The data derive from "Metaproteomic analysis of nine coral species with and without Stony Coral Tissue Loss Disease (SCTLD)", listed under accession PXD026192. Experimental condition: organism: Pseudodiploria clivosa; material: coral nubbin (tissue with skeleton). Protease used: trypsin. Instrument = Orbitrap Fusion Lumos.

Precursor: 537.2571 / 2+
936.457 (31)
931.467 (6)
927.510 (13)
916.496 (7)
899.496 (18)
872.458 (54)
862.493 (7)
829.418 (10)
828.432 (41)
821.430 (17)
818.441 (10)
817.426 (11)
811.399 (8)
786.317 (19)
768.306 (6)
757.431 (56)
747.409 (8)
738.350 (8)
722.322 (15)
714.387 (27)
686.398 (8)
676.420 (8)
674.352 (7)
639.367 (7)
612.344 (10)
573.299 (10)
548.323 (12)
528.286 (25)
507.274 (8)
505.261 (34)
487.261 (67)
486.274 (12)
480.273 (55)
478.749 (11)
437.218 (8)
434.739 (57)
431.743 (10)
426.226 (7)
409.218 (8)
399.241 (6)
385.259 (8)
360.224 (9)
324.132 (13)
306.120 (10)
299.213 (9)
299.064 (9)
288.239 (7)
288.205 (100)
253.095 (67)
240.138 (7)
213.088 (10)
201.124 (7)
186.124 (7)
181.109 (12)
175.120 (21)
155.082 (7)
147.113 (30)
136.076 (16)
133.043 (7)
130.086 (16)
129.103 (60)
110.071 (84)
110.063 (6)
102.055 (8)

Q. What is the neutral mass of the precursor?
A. Evaluating 2 × (m/z − 1.00728) gives 1072.500 Da.

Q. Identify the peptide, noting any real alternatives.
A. HDAIM[Oxidation]SDLR [very high]

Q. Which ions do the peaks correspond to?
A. 110.071: immonium H, 175.120: y1, 253.095: b2, 288.205: y2, 306.120: b3-H2O, 324.132: b3, 437.218: b4, 505.261: precursor-CH4SO^2+, 573.299: y5-CH4SO, 722.322: b7-CH4SO, 757.431: y7-CH4SO, 768.306: b7-H2O, 786.317: b7, 821.430: y7, 872.458: y8-CH4SO, 936.457: y8

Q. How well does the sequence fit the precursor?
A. The calculated value is m/z 537.2558, and the resulting error is +2.3 ppm.